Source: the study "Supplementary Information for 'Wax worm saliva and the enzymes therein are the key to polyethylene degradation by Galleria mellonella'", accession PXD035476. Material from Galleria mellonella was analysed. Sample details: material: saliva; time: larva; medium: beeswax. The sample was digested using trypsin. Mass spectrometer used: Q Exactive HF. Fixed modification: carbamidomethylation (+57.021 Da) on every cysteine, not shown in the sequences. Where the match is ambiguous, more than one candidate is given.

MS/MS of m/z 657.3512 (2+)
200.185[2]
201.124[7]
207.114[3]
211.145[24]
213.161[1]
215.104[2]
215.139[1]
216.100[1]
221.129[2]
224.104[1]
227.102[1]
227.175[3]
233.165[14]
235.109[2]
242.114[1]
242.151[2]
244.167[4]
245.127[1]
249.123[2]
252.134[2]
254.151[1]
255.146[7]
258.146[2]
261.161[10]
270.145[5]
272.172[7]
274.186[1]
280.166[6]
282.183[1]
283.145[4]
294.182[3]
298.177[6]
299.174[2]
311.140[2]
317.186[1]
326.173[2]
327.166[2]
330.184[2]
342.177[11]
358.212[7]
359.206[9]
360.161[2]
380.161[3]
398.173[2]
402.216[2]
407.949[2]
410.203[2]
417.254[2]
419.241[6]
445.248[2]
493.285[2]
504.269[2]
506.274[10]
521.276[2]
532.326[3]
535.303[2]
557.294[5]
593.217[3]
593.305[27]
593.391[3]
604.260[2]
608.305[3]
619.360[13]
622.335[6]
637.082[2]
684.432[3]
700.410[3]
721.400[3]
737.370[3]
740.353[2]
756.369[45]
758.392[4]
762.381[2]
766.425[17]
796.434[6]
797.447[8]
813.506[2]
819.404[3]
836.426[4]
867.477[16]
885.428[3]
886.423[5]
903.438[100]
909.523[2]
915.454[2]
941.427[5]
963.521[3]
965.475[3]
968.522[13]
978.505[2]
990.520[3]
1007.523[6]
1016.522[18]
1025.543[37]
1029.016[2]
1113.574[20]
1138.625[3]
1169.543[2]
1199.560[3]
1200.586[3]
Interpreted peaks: 903.44 -> y7, 756.37 -> y6, 593.31 -> y5, 211.15 -> int PI, 1113.57 -> y9, 1016.52 -> y8, 233.17 -> int IF-28, 342.18 -> y3-17, 261.16 -> int IF, 506.27 -> y4, 359.21 -> y3, 358.21 -> int PIF, 201.12 -> b2, 298.18 -> b3, 280.17 -> b3-18, 557.29 -> y9^2, 283.15 -> int FY-28, 380.16 -> int FYS-18, 608.31 -> int PIFYS, 885.43 -> y7-18, 207.11 -> int SF-28, 721.40 -> b6, 311.14 -> int FY, 235.11 -> int SF, 445.25 -> int SPIF, 398.17 -> int FYS, 521.28 -> int PIFY, 245.13 -> y2-17
Proposed sequence: LSPIFYSFPSR
P(correct): 0.98
Calculated mass: 1312.6816 Da | Error: +4.8 ppm | Explained intensity: 55% | Bond coverage: 7 of 10 | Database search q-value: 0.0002 | Protein: Uncharacterized oxidoreductase YrbE-like (LOC113523490, A0A6J1X9P4) | Residues: 318-328 | Protein's organism: Galleria mellonella | Observed mass: 1312.688 Da | Order not shown by the fragments: L1-S2, P9-R11
Probably mixed in: SSIGTTFSLFPR [z=2] - 272.17 -> y2, 419.24 -> y3, 532.33 -> y4, 619.36 -> y5, 766.43 -> y6, 867.48 -> y7, 968.52 -> y8, 1025.54 -> y9, 1138.63 -> y10